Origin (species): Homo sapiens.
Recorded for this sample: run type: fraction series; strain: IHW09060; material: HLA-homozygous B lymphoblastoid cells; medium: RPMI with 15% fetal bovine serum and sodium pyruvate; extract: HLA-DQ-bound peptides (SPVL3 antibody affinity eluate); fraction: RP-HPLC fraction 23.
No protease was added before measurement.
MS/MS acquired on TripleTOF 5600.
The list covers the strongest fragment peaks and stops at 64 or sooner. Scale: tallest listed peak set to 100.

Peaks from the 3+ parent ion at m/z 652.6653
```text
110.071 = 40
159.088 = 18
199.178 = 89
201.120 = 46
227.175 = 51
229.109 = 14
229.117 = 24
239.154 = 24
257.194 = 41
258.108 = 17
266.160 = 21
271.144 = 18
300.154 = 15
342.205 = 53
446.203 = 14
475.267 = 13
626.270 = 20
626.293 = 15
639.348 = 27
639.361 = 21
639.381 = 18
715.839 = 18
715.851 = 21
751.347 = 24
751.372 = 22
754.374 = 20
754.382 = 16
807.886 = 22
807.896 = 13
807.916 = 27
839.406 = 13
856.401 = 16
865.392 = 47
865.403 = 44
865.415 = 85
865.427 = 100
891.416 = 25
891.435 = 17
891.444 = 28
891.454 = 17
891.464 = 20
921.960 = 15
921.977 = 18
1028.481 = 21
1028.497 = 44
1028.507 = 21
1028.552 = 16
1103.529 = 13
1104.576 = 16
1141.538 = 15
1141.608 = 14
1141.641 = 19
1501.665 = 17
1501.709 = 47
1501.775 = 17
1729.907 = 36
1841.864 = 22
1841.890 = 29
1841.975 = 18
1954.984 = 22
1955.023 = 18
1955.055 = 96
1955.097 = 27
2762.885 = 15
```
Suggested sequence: LLDIACWIHHKYNSDK
Conf.: 99%
Chemical formula: C89H134N24O24S
Monoisotopic mass: 1954.9724 Da
Precursor error: +0.9 ppm
Share of listed intensity explained: 33%
Bond coverage: 9 of 15
Precursor neutral mass: 1954.974 Da
Order not fixed by the main ion series: C6-I8, Y12-K16
Marked peaks: 199.178 a(2), 865.415 y(14)^2, 342.205 b(3), 227.175 b(2), 1501.709 y(12), 1028.497 y(8), 110.071 immonium H, 751.347 y(12)^2, 754.374 y(6), 626.270 y(5), 715.839 y(11)^2, 891.435 y(7), 856.401 y(14)-H2O^2, 921.960 y(15)^2, 300.154 internal DIA, 839.406 b(14)-NH3^2, 807.896 y(13)^2